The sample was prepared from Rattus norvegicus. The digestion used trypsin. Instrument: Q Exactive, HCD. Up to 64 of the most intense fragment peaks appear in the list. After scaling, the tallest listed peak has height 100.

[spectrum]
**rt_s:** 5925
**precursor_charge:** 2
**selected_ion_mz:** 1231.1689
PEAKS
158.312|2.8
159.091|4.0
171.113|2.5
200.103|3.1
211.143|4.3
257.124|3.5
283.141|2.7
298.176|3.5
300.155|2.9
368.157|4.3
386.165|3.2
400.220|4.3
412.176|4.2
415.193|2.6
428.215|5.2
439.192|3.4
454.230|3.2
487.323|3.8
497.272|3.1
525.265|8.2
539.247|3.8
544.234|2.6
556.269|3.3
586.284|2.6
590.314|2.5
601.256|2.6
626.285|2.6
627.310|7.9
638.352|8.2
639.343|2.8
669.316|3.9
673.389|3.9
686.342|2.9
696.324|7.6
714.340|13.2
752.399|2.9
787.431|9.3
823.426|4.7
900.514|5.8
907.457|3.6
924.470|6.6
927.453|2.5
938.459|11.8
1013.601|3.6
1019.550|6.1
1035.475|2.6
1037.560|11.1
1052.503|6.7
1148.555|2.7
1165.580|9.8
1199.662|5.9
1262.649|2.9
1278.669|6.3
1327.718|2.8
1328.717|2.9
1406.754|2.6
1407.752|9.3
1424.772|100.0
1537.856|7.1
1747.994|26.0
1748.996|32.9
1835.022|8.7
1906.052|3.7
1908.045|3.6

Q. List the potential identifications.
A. GIEGAQASPLIPGAGEIINADNIIK
Confidence: 0.99

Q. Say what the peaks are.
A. 171.113 -> b2 | 200.103 -> internal AQ | 211.143 -> internal PL | 257.124 -> internal GAQ | 283.141 -> internal PGAG | 298.176 -> internal SPL | 300.155 -> b3 | 386.165 -> internal EGAQ | 400.220 -> a5 | 428.215 -> b5 | 487.323 -> y4 | 525.265 -> internal PGAGEI | 539.247 -> b6-NH3 | 556.269 -> b6 | 627.310 -> b7 | 673.389 -> y6 | 686.342 -> a8 | 696.324 -> b8-H2O | 714.340 -> b8 | 787.431 -> y7 | 900.514 -> y8 | 907.457 -> b10-NH3 | 924.470 -> b10 | 1013.601 -> y9 | 1019.550 -> b11-H2O | 1037.560 -> b11 | 1199.662 -> y11 | 1327.718 -> y13 | 1328.717 -> y13+i | 1406.754 -> y14-H2O | 1407.752 -> y14-NH3 | 1424.772 -> y14 | 1537.856 -> y15 | 1747.994 -> y17 | 1748.996 -> y17+i | 1835.022 -> y18 | 1906.052 -> y19

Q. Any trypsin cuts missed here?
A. None.